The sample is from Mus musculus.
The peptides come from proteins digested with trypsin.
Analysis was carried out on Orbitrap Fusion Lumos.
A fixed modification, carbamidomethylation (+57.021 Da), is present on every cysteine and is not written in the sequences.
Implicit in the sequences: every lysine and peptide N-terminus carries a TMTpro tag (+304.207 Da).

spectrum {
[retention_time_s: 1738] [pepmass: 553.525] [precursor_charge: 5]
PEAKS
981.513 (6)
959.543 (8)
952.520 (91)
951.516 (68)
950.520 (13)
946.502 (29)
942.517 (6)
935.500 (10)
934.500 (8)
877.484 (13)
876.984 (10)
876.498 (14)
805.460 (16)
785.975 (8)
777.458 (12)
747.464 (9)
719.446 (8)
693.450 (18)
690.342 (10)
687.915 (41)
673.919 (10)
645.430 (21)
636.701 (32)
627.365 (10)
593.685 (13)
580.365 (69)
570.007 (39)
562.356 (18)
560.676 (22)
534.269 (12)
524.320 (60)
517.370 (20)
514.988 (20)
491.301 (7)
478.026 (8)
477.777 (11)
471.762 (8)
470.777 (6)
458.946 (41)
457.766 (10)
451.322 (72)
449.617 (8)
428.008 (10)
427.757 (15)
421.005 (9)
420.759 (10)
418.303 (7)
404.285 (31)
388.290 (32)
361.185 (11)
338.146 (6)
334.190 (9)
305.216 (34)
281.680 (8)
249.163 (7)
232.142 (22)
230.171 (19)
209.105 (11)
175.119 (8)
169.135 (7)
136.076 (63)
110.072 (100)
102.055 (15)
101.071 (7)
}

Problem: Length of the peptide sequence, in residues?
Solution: The peptide is 15 residues long.

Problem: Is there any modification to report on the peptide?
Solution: No modifications to list.

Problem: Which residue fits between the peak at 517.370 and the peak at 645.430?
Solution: Observed 128.060, residue mass 128.059, matched to glutamine (Q).

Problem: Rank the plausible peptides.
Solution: VLQCHKPVHAEYLEK (high)

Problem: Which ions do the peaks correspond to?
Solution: {"immonium Q": 101.071, "immonium E": 102.055, "immonium H": 110.072, "immonium Y": 136.076, "int. HA": 209.105, "y2-H2O++": 281.680, "whole tag": 305.216, "int. PVH": 334.190, "int. HAE": 338.146, "b1": 404.285, "y1": 451.322, "b6+++": 458.946, "b5++": 471.762, "b7+++": 491.301, "b2": 517.370, "b8+++": 524.320, "int. PVHAE": 534.269, "y2-H2O": 562.356, "b9+++": 570.007, "y2": 580.365, "b10+++": 593.685, "b11+++": 636.701, "b3": 645.430, "b6++": 687.915, "y3": 693.450, "b8-NH3++": 777.458, "b8++": 785.975, "b4": 805.460, "b5": 942.517}

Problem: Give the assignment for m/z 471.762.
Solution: The ion b5++ accounts for m/z 471.762: the first 5 residues (VLQCH), charge 2+.

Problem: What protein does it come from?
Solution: Diphosphoinositol polyphosphate phosphohydrolase 2 (Nudt4, Q8R2U6), residues 127 to 141 (shared; other genes: 1).

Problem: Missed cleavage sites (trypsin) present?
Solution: None present.

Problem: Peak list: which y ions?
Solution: y1, y2 and y3.